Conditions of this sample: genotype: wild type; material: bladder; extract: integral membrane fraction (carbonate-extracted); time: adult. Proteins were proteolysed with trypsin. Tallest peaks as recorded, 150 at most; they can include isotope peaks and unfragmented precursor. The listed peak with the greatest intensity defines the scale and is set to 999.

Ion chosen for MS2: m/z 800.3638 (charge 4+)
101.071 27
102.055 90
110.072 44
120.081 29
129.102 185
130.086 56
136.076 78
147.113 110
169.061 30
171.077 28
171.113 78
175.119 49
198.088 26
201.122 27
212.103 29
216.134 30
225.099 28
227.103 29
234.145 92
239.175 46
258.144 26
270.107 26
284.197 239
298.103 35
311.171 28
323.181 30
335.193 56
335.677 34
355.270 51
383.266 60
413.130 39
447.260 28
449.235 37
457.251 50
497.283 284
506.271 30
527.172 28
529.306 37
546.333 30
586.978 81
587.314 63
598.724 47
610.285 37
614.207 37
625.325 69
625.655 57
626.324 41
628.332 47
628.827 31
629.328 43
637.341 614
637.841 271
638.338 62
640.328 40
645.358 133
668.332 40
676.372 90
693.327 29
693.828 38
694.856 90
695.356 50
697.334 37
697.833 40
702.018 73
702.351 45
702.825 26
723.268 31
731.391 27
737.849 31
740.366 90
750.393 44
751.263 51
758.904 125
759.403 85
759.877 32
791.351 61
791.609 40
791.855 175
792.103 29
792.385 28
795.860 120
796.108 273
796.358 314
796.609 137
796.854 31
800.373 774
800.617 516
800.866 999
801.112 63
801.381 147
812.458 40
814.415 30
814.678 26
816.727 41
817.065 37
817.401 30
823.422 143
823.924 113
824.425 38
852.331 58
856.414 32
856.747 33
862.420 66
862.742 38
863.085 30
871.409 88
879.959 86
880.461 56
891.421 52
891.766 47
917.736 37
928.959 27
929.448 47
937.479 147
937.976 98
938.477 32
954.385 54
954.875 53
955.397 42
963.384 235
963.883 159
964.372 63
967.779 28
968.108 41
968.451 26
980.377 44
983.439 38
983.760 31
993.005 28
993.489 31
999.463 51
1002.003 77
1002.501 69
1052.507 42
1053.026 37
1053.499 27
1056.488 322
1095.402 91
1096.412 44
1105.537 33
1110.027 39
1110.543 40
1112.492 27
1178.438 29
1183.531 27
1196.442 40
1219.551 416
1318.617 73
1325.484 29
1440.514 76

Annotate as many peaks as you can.
y1: 147.11
y2: 234.15
y3: 335.19
y4: 449.24
y6: 645.36
y6 2+: 323.18
y11 2+: 637.34
y12 2+: 694.86
y13 2+: 758.90
y13 3+: 506.27
y14 2+: 823.42
y15 2+: 879.96
y15 3+: 586.98
y16 2+: 937.48
y16 3+: 625.33
y17 2+: 1002.00
y17 3+: 668.33
y18 2+: 1052.51
y18 3+: 702.02
y19 2+: 1110.03
y19 3+: 740.37
y21 3+: 816.73
y22 3+: 862.42
y23 3+: 891.42
y24 3+: 929.45
y25 3+: 967.78
b2: 169.06
b3: 298.10
b4: 413.13
b5: 527.17
b6: 614.21
b7: 751.26
b9: 980.38
b10: 1095.40
b11: 1196.44
b11 2+: 598.72
b12: 1325.48
b13: 1440.51
b17 2+: 963.38
y1-H2O: 129.10
y1-NH3: 130.09
y2-H2O: 216.13
y6-NH3: 628.33
y13-NH3 2+: 750.39
y14-H2O 2+: 814.42
y17-H2O 2+: 993.01
y17-NH3 2+: 993.49
b11-H2O: 1178.44
b17-H2O 2+: 954.39
a3: 270.11
a7: 723.27
parent-H2O 4+: 795.86
parent-NH3 4+: 796.11
internal SH: 225.10
internal EK: 258.14
internal PVN: 311.17
imm. Q: 101.07
imm. E: 102.06
imm. H: 110.07
y15 3+ isotope: 587.31
y16 3+ isotope: 625.66
y11 2+ isotope: 637.84
y11 2+ 2nd isotope: 638.34
y12 2+ isotope: 695.36
y18 3+ isotope: 702.35
y13 2+ isotope: 759.40
parent-NH3 4+ isotope: 796.36
parent-NH3 4+ 2nd isotope: 796.61
parent-NH3 4+ 3rd isotope: 796.85
y21 3+ isotope: 817.07
y21 3+ 2nd isotope: 817.40
y14 2+ isotope: 823.92
y14 2+ 2nd isotope: 824.43
y15 2+ isotope: 880.46
y16 2+ isotope: 937.98
y16 2+ 2nd isotope: 938.48
b17 2+ isotope: 963.88
y25 3+ isotope: 968.11
y17 2+ isotope: 1002.50
b10 isotope: 1096.41

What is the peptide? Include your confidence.
(-17.03)-QGEDNSHTQDTEDLEKDTREELPVNTSK, very high